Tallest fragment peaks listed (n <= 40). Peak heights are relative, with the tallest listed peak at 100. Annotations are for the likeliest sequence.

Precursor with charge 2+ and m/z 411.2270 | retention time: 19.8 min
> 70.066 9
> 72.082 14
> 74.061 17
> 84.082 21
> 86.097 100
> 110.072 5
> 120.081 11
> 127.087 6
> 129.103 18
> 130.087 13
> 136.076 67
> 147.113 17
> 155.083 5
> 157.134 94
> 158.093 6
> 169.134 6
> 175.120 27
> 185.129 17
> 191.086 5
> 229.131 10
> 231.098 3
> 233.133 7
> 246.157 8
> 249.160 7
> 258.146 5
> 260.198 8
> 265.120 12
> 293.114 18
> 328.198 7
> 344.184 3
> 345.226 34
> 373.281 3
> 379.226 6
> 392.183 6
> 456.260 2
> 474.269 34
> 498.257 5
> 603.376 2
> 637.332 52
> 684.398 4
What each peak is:
m/z 175.120: y1
m/z 246.157: y2
m/z 345.226: y3
m/z 474.269: y4
m/z 637.332: y5
m/z 185.129: b2
m/z 158.093: y1-NH3
m/z 229.131: y2-NH3
m/z 328.198: y3-NH3
m/z 456.260: y4-H2O
m/z 157.134: a2
m/z 265.120: YE-CO internal
m/z 293.114: YE internal
m/z 392.183: YEV internal
m/z 72.082: imm. V
m/z 86.097: imm. L/I
m/z 136.076: imm. Y
Candidate sequences: {"ALYEVAR": "90%"}
Molecular formula: C37H60N10O11 | Monoisotopic mass: 820.4443 Da | Intensity explained: 73% | Bonds covered: 5 of 6 | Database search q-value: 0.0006 | Neutral mass: 820.439 Da | Residues the ladder does not order: A1-L2

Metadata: Biological source: Sordaria macrospora. Sample details: genotype: wild type; medium: SWG medium. The proteins had been digested by trypsin. MS/MS on Q Exactive HF, fragmentation by HCD.